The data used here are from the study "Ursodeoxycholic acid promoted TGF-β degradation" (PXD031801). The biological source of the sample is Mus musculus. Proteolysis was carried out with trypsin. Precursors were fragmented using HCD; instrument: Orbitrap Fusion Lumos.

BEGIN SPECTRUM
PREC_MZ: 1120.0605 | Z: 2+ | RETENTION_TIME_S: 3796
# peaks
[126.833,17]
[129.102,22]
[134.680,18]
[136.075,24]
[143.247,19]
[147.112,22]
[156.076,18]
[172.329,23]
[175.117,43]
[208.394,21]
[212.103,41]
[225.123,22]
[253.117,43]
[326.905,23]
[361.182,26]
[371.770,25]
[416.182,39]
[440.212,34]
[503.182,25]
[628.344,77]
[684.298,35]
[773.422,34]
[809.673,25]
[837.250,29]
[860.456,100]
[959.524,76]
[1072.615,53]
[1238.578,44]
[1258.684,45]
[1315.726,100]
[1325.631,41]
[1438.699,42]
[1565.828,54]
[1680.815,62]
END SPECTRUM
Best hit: FSPNLDSYGWLVSGGQSGLVR
Confidence in the match: fairly confident, 90%
Chemical formula: C101H151N27O31 | Calculated mass: 2238.1069 Da | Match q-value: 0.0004 | Protein match: General transcription factor 3C polypeptide 2 (Gtf3c2, Q8BL74) | Taxon: Mus musculus | Observed mass: 2238.106 Da | Stretches of unproven order: F1-L5, S7-Y8, G14-V20
Annotated peaks: 175.117 y_1, 773.422 y_8, 860.456 y_9, 959.524 y_10, 1072.615 y_11, 1258.684 y_12, 1315.726 y_13, 1565.828 y_15, 1680.815 y_16, 212.103 internal PN, 440.212 internal PNLD, 136.075 Imm-Y